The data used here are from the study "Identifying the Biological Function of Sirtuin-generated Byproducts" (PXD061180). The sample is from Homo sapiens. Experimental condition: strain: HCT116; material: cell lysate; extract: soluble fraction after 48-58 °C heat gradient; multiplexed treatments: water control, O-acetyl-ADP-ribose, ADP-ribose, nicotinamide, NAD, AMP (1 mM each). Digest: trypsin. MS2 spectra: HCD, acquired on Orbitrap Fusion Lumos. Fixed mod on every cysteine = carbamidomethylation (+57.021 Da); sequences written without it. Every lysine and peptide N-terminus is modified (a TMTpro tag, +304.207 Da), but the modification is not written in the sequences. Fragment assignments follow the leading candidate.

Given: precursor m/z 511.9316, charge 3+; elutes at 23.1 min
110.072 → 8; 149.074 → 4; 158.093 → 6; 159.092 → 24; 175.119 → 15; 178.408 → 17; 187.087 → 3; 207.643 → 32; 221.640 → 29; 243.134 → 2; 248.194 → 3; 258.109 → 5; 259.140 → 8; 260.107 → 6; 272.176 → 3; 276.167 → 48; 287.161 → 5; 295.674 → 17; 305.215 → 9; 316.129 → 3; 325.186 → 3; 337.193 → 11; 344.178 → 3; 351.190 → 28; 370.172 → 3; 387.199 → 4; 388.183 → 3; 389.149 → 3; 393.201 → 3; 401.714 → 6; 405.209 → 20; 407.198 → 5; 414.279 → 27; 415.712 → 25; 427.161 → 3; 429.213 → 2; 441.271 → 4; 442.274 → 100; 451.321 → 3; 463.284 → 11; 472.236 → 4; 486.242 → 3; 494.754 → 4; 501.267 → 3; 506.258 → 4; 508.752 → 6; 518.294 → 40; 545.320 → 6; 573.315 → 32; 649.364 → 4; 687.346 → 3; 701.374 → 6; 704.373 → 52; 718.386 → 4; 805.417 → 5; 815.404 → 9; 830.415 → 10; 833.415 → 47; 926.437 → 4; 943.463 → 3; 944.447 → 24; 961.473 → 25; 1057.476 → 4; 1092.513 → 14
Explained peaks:
175.119  y_1
276.167  y_2
405.209  y_3
518.294  y_4
704.373  y_5
833.415  y_6
961.473  y_7
1092.513  y_8
442.274  b_1
221.640  b_1++
573.315  b_2
287.161  b_2++
701.374  b_3
351.190  b_3++
830.415  b_4
415.712  b_4++
508.752  b_5++
158.093  y_1-NH3
259.140  y_2-NH3
387.199  y_3-H2O
388.183  y_3-NH3
501.267  y_4-NH3
687.346  y_5-NH3
344.178  y_5-NH3++
815.404  y_6-H2O
943.463  y_7-H2O
944.447  y_7-NH3
472.236  y_7-H2O++
407.198  b_4-NH3++
414.279  a_1
545.320  a_2
506.258  prec-NH3+++
243.134  internal LE
258.109  internal QE
260.107  internal MQ
316.129  internal EW
389.149  internal MQE
429.213  internal EWL
110.072  immonium H
159.092  immonium W
305.215  cleaved tag
Top candidate: HMQEWLETR - 99%
PTMs: only the fixed ones; Share of listed intensity explained: 81%; Cleavages seen: 8 of 8; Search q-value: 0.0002; Source protein: Acylphosphatase-1 (ACYP1, P07311); Species: Homo sapiens; Order taken from the database: none